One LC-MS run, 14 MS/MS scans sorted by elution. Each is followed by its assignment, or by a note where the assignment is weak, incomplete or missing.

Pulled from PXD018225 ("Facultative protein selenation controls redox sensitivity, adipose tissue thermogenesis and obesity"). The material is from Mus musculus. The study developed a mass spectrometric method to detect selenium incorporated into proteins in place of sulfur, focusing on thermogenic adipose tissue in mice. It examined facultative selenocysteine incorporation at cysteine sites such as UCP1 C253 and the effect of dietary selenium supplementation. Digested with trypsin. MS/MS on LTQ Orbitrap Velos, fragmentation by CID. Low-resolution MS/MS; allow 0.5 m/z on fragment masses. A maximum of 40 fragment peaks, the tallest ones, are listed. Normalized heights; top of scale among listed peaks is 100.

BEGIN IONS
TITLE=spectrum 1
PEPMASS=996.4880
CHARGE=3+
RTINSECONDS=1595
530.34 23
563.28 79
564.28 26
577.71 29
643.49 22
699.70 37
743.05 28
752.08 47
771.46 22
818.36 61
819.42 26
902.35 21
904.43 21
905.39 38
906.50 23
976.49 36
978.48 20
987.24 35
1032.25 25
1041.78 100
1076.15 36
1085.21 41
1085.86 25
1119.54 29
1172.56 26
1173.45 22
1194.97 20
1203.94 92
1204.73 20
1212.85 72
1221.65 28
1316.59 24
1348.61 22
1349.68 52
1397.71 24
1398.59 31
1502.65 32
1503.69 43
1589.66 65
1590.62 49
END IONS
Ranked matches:
1) [+229.1629]-DEAANTAGGGASEAASPQPVASPSAPGFSR selected as M+1 | 0.90
Modified residues: a TMT 6/10/11-plex tag on the N-terminus
Calculated monoisotopic mass: 2985.4267 Da
From protein: Kelch domain-containing protein 7A (Klhdc7a, A2APT9)
Taxon: Mus musculus
Measured neutral mass: 2986.442 Da (M+1 peak)
Annotated peaks: 563.28 y5, 564.28 y5 iso1, 743.05 y15 2+ or b15-H2O 2+, 752.08 b15 2+, 818.36 y8, 819.42 y8 iso1, 902.35 b7, 905.39 y9, 906.50 y9 iso1, 976.49 y10, 1041.78 b21 2+, 1076.15 b22-H2O 2+, 1085.21 b22 2+, 1172.56 y12, 1173.45 y12 iso1, 1212.85 b25 2+, 1221.65 y27 2+, 1397.71 y14, 1502.65 b15, 1589.66 b16, 1590.62 b16 iso1

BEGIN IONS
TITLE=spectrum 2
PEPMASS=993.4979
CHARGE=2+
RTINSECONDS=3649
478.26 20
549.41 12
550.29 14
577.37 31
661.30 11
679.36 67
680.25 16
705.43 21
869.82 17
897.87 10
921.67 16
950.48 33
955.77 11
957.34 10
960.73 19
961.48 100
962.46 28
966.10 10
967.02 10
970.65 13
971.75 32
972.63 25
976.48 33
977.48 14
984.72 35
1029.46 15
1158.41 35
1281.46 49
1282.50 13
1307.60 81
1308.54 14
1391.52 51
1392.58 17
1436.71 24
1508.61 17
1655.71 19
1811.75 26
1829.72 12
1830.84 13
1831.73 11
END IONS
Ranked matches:
1) [+229.1629]-TFVQE[-18.0106]NVYDEFVER | 0.85
2) none of these | 0.15
Modified residues: a TMT 6/10/11-plex tag on the N-terminus and dehydration on E5
Calculated monoisotopic mass: 1984.9733 Da
From protein: Aldehyde dehydrogenase, mitochondrial (Aldh2, P47738)
Taxon: Mus musculus
Measured neutral mass: 1984.981 Da
Annotated peaks: 478.26 b2, 549.41 a3, 550.29 y4, 577.37 b3, 661.30 y5-H2O, 679.36 y5, 680.25 y5 iso1, 705.43 b4, 957.34 y7, 984.72 p-H2O 2+, 1029.46 b7, 1281.46 y10, 1282.50 y10 iso1, 1307.60 b9, 1308.54 b9 iso1, 1436.71 b10, 1508.61 y12, 1655.71 y13, 1811.75 b13

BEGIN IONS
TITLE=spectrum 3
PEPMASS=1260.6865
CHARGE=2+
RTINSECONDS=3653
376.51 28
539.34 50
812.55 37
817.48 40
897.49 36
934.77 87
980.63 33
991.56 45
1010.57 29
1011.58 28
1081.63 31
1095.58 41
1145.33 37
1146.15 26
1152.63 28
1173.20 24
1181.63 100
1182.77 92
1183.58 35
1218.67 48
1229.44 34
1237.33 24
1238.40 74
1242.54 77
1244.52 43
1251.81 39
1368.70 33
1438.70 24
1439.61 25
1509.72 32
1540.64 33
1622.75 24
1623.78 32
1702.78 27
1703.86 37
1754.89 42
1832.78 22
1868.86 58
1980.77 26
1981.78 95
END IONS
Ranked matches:
1) [+229.1629]-TK[+229.1629]EYTAC[+125.0477]ELMNIYK[+229.1629] selected as M+1 | 0.75
2) [+229.1629]-TK[+229.1629]EYTAC[+125.0477]ELMN[+0.9840]IYK[+229.1629] | 0.25
From protein: Phenylalanine--tRNA ligase beta subunit (Farsb, Q9WUA2)
Taxon: Mus musculus
Measured neutral mass: 2519.358 Da (M+1 peak)
Annotated peaks (top candidate): 376.51 y1, 539.34 y2, 817.48 b3, 897.49 y5, 934.77 b11 2+, 980.63 b4, 1010.57 y6, 1081.63 b5, 1152.63 b6, 1438.70 y9, 1439.61 y9 iso1, 1509.72 b8, 1622.75 b9, 1702.78 y11, 1980.77 b12

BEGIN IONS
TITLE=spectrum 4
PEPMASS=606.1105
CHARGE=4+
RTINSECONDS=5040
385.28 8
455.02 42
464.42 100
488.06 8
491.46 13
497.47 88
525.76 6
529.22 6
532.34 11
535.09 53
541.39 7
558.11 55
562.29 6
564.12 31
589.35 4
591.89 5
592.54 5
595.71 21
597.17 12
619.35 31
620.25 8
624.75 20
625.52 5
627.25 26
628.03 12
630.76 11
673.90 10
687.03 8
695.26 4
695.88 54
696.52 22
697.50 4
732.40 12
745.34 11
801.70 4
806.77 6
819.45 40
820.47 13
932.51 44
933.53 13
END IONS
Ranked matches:
1) [+229.1629]-IIK[+229.1629]PC[+125.0477]N[+0.9840]HVLSLSFPIR | 0.90
Modified residues: a TMT 6/10/11-plex tag on the N-terminus, a TMT 6/10/11-plex tag on K3, N-ethylmaleimide on C5 and deamidation on N6
Calculated monoisotopic mass: 2420.4020 Da
From protein: Glutamate dehydrogenase 1, mitochondrial (Glud1, P26443)
Taxon: Mus musculus
Measured neutral mass: 2420.413 Da
Annotated peaks: 385.28 y3, 497.47 b8 3+, 532.34 y4, 535.09 b9 3+, 564.12 b10 3+, 619.35 y5, 620.25 y5 iso1, 627.25 b6 2+, 630.76 b12 3+, 695.88 b7 2+, 732.40 y6, 745.34 b8 2+, 819.45 y7, 820.47 y7 iso1, 932.51 y8, 933.53 y8 iso1

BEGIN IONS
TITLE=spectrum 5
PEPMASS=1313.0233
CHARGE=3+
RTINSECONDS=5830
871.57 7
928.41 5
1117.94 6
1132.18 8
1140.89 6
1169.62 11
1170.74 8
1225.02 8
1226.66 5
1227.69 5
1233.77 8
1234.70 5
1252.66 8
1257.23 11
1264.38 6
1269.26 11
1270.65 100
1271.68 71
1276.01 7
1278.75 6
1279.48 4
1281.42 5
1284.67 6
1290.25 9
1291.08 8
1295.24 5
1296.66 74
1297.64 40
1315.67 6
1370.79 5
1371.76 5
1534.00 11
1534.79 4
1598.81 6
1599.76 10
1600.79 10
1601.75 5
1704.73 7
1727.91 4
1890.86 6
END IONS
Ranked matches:
1) [+229.1629]-GDINIEGPSMNIEGPELNVEC[+125.0477]PEGSLK[+229.1629]GPK[+229.1629] selected as M+1 | 0.85
2) none of these | 0.15
Modified residues: a TMT 6/10/11-plex tag on the N-terminus, N-ethylmaleimide on C21, a TMT 6/10/11-plex tag on K27 and a TMT 6/10/11-plex tag on K30
Calculated monoisotopic mass: 3935.0265 Da
From protein: AHNAK nucleoprotein (Ahnak, E9Q616)
Taxon: Mus musculus
Measured neutral mass: 3936.048 Da (M+1 peak)
Annotated peaks: 871.57 b6, 928.41 b7, 1140.89 y16 2+, 1169.62 b20 2+ or y17 2+, 1226.66 b10-NH3, 1233.77 y18 2+, 1290.25 y19 2+, 1370.79 y9, 1371.76 y9 iso1, 1598.81 y10, 1599.76 b13, 1600.79 b13 iso1, 1727.91 y11

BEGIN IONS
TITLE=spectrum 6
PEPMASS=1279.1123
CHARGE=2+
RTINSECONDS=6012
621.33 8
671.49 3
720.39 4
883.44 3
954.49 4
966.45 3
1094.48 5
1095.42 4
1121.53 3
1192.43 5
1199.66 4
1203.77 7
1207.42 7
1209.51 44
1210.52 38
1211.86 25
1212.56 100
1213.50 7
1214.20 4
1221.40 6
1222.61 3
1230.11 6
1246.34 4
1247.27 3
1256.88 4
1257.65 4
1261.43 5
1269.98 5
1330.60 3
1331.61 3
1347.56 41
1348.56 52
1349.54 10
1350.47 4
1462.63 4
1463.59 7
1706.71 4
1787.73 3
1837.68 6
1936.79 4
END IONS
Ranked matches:
1) [+229.1629]-VYEVMN[+0.9840]EDPETAFC[+125.0477]TLANR | 0.45
2) [+229.1629]-VYEVMNEDPETAFC[+125.0477]TLANR selected as M+1 | 0.35
3) [+229.1629]-VYEVMNEDPETAFC[+125.0477]TLAN[+0.9840]R | 0.10
From protein: Ubiquitin carboxyl-terminal hydrolase 16 (Usp16, Q99LG0)
Taxon: Mus musculus
Measured neutral mass: 2556.210 Da
Annotated peaks (top candidate): 621.33 b3, 720.39 b4, 966.45 b6, 1121.53 y9, 1192.43 b8-H2O, 1269.98 p-H2O 2+, 1330.60 y11-NH3, 1347.56 y11, 1462.63 y12, 1706.71 y14, 1837.68 y15, 1936.79 y16

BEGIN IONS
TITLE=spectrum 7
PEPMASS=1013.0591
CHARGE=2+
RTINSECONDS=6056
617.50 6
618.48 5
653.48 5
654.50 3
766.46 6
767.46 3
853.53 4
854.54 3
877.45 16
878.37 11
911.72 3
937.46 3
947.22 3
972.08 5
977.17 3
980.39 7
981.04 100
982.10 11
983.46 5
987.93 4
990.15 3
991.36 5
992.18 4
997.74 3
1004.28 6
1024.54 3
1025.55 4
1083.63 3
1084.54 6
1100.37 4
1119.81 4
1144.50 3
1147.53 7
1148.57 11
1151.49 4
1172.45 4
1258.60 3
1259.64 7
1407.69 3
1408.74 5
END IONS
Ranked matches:
1) [+229.1629]-FYLLSM[+15.9949]FPYPSGK[+229.1629] selected as M+1 | 0.99
Modified residues: a TMT 6/10/11-plex tag on the N-terminus, oxidation on M6 and a TMT 6/10/11-plex tag on K13
Calculated monoisotopic mass: 2023.0895 Da
From protein: Probable leucine--tRNA ligase, mitochondrial (Lars2, Q8VDC0)
Taxon: Mus musculus
Measured neutral mass: 2024.104 Da (M+1 peak)
Annotated peaks: 617.50 y4, 653.48 b3, 766.46 b4, 767.46 b4 iso1, 853.53 b5, 877.45 y6, 878.37 y6 iso1, 1024.54 y7, 1147.53 b7, 1258.60 y9, 1407.69 b9

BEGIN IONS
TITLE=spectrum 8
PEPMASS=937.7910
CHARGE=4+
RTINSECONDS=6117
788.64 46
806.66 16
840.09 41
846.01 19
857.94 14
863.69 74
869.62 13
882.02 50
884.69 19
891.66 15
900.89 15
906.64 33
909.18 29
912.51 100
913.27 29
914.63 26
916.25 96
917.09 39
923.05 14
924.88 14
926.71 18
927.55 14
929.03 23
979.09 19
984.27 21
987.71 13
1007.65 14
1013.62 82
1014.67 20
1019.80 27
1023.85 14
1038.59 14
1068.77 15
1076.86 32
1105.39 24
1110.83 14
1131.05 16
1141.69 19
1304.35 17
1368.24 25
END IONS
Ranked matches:
1) [+229.1629]-FIAK[+229.1629]PC[+125.0477]AIALNIQANGPQTAQPNAILEK[+229.1629] selected as M+1 | 0.45
2) [+229.1629]-FIAK[+229.1629]PC[+125.0477]AIALNIQAN[+0.9840]GPQTAQPNAILEK[+229.1629] | 0.15
3) none of these | 0.40
Measured neutral mass: 3747.135 Da (M+1 peak)
Annotated peaks (top candidate): 806.66 b10 2+, 863.69 b11 2+, 984.27 b13 2+, 987.71 a5, 1013.62 y7, 1014.67 y7 iso1, 1019.80 b14 2+, 1068.77 y18 2+, 1076.86 b15 2+, 1105.39 b16 2+, 1141.69 y8, 1368.24 b21 2+

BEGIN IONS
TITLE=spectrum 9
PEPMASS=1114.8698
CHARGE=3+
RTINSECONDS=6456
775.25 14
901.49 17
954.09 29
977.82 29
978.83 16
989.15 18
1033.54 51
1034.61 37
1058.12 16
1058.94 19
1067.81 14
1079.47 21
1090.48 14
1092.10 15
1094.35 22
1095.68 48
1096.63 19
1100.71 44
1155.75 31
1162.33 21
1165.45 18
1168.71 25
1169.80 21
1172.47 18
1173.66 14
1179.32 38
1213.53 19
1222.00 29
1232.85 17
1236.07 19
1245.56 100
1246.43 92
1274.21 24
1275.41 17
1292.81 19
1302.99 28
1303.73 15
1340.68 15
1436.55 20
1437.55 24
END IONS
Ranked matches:
1) [+229.1629]-NMNC[+125.0477]IEM[+15.9949]GGNPLENSGFEPGAFDGLK[+229.1629] selected as M+2 | 0.30
2) [+229.1629]-NM[+15.9949]NC[+125.0477]IEMGGNPLENSGFEPGAFDGLK[+229.1629] selected as M+2 | 0.30
3) none of these | 0.40
Measured neutral mass: 3341.588 Da (M+2 peak)
Annotated peaks (top candidate): 954.09 y16 2+, 1033.54 y8, 1034.61 y8 iso1, 1245.56 b8-H2O, 1246.43 b8-H2O iso1, 1340.68 b22 2+

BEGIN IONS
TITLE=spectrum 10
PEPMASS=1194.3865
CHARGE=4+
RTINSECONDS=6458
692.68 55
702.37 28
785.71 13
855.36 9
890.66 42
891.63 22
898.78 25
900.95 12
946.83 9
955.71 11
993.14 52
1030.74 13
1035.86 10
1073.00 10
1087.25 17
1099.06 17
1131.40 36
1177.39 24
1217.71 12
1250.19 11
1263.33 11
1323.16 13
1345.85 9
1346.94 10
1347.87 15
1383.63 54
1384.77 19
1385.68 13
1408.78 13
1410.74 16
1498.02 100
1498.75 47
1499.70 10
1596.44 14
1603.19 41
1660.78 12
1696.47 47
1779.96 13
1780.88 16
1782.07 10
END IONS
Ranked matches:
1) [+229.1629]-GQSTVPPC[+125.0477]TASPEPVK[+229.1629]AAEQMSTLPIDAPSPLENLEQK[+229.1629] selected as M+1 | 0.80
2) [+229.1629]-GQSTVPPC[+125.0477]TASPEPVK[+229.1629]AAEQMSTLPIDAPSPLEN[+0.9840]LEQK[+229.1629] | 0.05
3) none of these | 0.15
From protein: Microtubule-associated protein 4 (Map4, P27546)
Taxon: Mus musculus
Measured neutral mass: 4773.517 Da (M+1 peak)
Annotated peaks (top candidate): 692.68 y10 2+ or b11 2+, 702.37 b5, 785.71 y12 2+, 890.66 y14 2+, 1131.40 y27 3+, 1217.71 b19 2+, 1383.63 y10 or b11, 1498.02 b24 2+, 1603.19 b26 2+, 1660.78 b27 2+, 1779.96 y14, 1780.88 y14 iso1

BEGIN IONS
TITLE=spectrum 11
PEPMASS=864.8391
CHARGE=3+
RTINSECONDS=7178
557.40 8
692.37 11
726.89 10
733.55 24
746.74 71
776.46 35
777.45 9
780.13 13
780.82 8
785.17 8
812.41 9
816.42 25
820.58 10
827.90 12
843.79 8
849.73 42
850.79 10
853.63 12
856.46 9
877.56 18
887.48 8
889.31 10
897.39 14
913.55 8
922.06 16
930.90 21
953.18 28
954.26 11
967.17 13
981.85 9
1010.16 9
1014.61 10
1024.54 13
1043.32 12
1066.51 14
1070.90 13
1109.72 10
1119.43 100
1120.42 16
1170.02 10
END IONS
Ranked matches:
1) [+229.1629]-LLTPITTLTSQQIHQILAS[+27.9949]TR | 0.25
2) [+229.1629]-LLTPITTLTSQQIHQILAST[+27.9949]R | 0.10
3) none of these | 0.65
Measured neutral mass: 2591.495 Da
Annotated peaks (top candidate): 557.40 b3, 746.74 y13-H2O 2+, 812.41 y14 2+, 816.42 y7, 820.58 b13 2+, 889.31 b14 2+, 913.55 y16 2+, 953.18 b15 2+, 1066.51 y9

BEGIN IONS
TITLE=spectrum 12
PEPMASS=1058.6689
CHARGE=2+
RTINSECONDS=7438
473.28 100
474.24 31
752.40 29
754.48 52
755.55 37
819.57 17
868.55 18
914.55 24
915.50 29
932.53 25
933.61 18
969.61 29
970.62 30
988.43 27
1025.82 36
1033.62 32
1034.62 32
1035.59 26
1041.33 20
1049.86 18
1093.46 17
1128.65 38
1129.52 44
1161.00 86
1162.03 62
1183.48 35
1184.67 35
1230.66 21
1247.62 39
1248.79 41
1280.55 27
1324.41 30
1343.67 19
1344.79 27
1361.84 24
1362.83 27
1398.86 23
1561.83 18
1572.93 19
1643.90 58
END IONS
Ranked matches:
1) [+229.1629]-VILYTITLTN[+0.9840]PLAPK[+229.1629] | 0.45
2) [+229.1629]-VILYTITLTNPLAPK[+229.1629] selected as M+1 | 0.45
From protein: Protein Aster-B (Gramd1b, Q80TI0)
Taxon: Mus musculus
Measured neutral mass: 2115.323 Da
Annotated peaks (top candidate): 473.28 y2, 474.24 y2 iso1, 754.48 y5, 819.57 b5, 914.55 b6-H2O, 915.50 b6-NH3, 932.53 b6, 933.61 b6 iso1, 970.62 y7, 1033.62 b7, 1049.86 p-H2O 2+, 1128.65 b8-H2O, 1184.67 y9, 1247.62 b9, 1344.79 b10-H2O, 1362.83 b10, 1398.86 y11, 1561.83 y12, 1572.93 b12, 1643.90 b13

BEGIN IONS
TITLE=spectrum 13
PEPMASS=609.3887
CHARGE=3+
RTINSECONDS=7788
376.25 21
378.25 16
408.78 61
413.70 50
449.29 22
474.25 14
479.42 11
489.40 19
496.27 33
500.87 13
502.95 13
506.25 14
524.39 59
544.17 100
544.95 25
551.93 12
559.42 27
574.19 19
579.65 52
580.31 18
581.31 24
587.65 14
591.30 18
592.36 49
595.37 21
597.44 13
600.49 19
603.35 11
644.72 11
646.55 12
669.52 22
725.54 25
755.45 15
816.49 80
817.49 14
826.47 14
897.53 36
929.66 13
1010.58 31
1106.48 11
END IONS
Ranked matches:
1) [+229.1629]-MVVPVAALFT[-18.0106]PLK[+229.1629] | 0.85
2) none of these | 0.15
Modified residues: a TMT 6/10/11-plex tag on the N-terminus, dehydration on T10 and a TMT 6/10/11-plex tag on K13
Calculated monoisotopic mass: 1825.1305 Da
From protein: Protein transport protein Sec23A (Sec23a, Q01405)
Taxon: Mus musculus
Measured neutral mass: 1825.144 Da
Annotated peaks: 376.25 y1, 408.78 y5 2+, 413.70 b6 2+, 449.29 b7 2+, 489.40 y2, 500.87 y7 2+, 559.42 b3, 579.65 b9 2+, 603.35 p-H2O 3+, 669.52 y4 or b11 2+, 755.45 b5, 816.49 y5, 817.49 y5 iso1, 826.47 b6, 897.53 b7, 929.66 y6, 1010.58 b8

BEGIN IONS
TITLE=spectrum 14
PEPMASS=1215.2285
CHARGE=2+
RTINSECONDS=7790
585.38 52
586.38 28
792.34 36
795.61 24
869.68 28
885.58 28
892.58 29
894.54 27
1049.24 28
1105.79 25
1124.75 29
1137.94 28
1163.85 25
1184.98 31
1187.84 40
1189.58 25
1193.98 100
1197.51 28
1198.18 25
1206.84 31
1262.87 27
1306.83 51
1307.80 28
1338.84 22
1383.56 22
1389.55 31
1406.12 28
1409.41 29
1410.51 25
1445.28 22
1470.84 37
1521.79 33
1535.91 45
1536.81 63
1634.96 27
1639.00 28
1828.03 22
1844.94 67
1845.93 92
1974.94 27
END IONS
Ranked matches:
1) [+229.1629]-LLEPLVTQ[+0.9840]VTTLVNTNSK[+229.1629] | 0.65
2) none of these | 0.35
Measured neutral mass: 2428.442 Da
Annotated peaks: 585.38 b3, 792.34 y5, 795.61 b5, 894.54 b6, 1105.79 y8, 1124.75 b8, 1189.58 y9-NH3, 1306.83 b10-H2O, 1535.91 y12, 1634.96 y13, 1828.03 y15-NH3, 1844.94 y15, 1845.93 y15 iso1